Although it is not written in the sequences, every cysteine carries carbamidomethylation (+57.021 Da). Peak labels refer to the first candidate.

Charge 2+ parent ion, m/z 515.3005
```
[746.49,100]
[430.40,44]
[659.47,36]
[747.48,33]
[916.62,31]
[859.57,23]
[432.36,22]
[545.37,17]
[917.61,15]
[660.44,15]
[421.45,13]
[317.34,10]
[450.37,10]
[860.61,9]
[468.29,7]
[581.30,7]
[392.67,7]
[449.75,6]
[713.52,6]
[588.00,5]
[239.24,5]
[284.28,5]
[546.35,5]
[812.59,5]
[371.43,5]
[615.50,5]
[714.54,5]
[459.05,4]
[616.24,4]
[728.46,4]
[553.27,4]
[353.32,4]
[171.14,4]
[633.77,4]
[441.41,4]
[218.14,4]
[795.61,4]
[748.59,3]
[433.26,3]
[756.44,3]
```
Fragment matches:
mz,ion
218.14,y2 +AK
317.34,y3 +V
432.36,y4 +D
545.37,y5 +L
659.47,y6 +N
746.49,y7 +S
859.57,y8 +L
430.40,y8++
916.62,y9 +G
459.05,y9++
171.14,b2 +LG
284.28,b3 +L
371.43,b4 +S
713.52,b7 +NLD
812.59,b8 +V
728.46,y7-H2O
421.45,y8-H2O++
353.32,b4-H2O
468.29,b5-NH3
795.61,b8-NH3
433.26,y4 13C
546.35,y5 13C
660.44,y6 13C
747.48,y7 13C
860.61,y8 13C
917.61,y9 13C
Putative peptide: LGLSNLDVAK
Certainty: secure, 99%
Mods: none
Molecular formula: C45H80N12O15
Theoretical neutral mass: 1028.5866 Da
Precursor mass error: -0.2 ppm
Cleavages seen: 8 of 9
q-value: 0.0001
Precursor neutral mass: 1028.586 Da
Order not fixed by the main ion series: A9-K10

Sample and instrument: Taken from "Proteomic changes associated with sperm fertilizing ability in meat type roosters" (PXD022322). The sample under study is from Gallus gallus. Sample conditions: material: spermatozoa. Peptides were generated by digestion with trypsin. Measurements were performed with LTQ Orbitrap Velos as the instrument. Fragments were measured at unit resolution, so match them within 0.5 m/z.